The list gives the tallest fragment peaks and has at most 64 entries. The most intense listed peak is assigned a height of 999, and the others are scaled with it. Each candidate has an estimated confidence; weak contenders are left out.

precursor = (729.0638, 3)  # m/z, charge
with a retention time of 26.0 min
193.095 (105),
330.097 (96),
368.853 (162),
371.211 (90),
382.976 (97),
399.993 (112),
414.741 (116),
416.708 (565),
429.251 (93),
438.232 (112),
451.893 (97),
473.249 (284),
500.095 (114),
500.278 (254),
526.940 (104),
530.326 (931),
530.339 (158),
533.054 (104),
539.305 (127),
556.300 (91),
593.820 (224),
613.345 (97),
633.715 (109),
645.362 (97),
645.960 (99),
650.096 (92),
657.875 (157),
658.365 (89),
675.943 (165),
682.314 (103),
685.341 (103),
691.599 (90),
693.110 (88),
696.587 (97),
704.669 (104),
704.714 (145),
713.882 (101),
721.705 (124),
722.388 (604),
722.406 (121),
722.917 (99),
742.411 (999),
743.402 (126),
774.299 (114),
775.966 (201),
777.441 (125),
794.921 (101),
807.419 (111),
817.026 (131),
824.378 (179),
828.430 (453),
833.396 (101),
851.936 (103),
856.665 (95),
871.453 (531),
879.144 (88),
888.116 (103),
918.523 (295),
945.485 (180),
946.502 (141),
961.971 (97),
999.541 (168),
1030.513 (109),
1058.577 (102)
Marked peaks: 530.326 is y4, 645.362 is y5, 742.411 is y6, 871.453 is y7, 999.541 is y8, 500.278 is y8(2+), 416.708 is b7(2+), 945.485 is b8, 473.249 is b8(2+), 1058.577 is b9, 593.820 is b10(2+), 657.875 is b11(2+), 722.388 is b12(2+), 828.430 is b14(2+), 713.882 is b12-NH3(2+)
Best hit: ASFQRNQLLQKEPDLRLE, 90%
Modifications: none; Elemental formula: C95H157N29O30; Theoretical neutral mass: 2184.1651 Da; Error: +2.0 ppm; Backbone bonds with an ion: 8 of 17; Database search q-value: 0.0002; Species: Mus musculus; Order taken from the database: A1-Q7, L15-E18

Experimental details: The material is from Mus musculus. Experimental condition: material: cerebellum; extract: endogenous peptide extract. The peptides under study were measured in the absence of a protease digestion step. Instrument for these spectra: timsTOF HT.